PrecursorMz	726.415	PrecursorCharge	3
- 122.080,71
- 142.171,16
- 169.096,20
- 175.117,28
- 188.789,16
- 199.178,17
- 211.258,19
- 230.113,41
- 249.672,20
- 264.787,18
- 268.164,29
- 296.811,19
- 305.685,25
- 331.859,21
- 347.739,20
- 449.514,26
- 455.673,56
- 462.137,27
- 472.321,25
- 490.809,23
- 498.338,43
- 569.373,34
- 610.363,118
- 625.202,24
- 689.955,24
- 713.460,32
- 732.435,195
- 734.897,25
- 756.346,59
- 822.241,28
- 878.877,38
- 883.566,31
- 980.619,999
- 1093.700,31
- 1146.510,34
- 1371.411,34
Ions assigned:
- y1, 175.117
- y4, 472.321
- y6, 713.460
- y8, 883.566
- y9, 980.619
- y9++, 490.809
- y10, 1093.700
- b8, 756.346
- internal PA, 169.096
- internal TQ, 230.113
- internal PAV, 268.164
Leading candidate: QDPGASTVVTQLPAVQILLAR, probability 90%
Modified residues: none; Explained intensity: 58%; Cleavages seen: 7 of 20; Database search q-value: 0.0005; Precursor neutral mass: 2176.223 Da

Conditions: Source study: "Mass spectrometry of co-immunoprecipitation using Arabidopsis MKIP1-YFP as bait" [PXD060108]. The origin of the sample is Arabidopsis thaliana. Soluble leaf proteins immunoprecipitated with anti-YFP µMACS beads; TCA precipitation, microwave trypsin digestion, optional Phoenix cleanup; nanoAcquity C18 90-min gradient, Q Exactive DDA top12 HCD; MaxQuant. Conditions of this sample: strain: Col-0; extract: anti-YFP co-immunoprecipitate. The digest was prepared with trypsin. Note that the instrument was Q Exactive. Fragments with a clear isotope pattern were recalculated as singly charged ions.